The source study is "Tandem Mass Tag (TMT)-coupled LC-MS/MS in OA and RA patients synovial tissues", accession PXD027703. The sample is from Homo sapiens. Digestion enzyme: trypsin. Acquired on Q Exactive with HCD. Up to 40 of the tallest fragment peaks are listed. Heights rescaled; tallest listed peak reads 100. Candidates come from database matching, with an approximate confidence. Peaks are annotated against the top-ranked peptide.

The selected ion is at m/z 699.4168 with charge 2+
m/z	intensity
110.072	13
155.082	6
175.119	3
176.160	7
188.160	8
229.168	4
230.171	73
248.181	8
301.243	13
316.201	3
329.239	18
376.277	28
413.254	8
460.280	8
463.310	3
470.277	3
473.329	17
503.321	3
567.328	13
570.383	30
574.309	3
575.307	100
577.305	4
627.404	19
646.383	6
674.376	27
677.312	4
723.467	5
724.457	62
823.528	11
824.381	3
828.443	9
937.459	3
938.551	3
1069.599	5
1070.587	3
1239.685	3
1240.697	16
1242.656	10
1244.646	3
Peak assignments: 376.277 [y1 +K[TMT6plex]] | 473.329 [y2 +P] | 570.383 [y3 +P] | 627.404 [y4 +G] | 724.457 [y5 +P] | 823.528 [y6 +V] | 938.551 [y7 +D] | 1069.599 [y8 +M] | 329.239 [b1 +[TMT6plex]-V] | 460.280 [b2 +M] | 575.307 [b3 +D] | 674.376 [b4 +V] | 828.443 [b6 +PG] | 301.243 [a1] | 646.383 [a4] | 155.082 [internal-PG] | 230.171 [tag ion]
Putative IDs:
1. [TMT6plex]-VMDVPGPPK[TMT6plex] - firm, 99%
Calculated mass: 1396.8154 Da | Error: +2.6 ppm | Cleavages seen: 8 of 8 | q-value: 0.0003 | From protein: Titin (TTN, Q8WZ42) | Residues: 16835-16843 | Precursor neutral mass: 1396.819 Da | Stretches of unproven order: none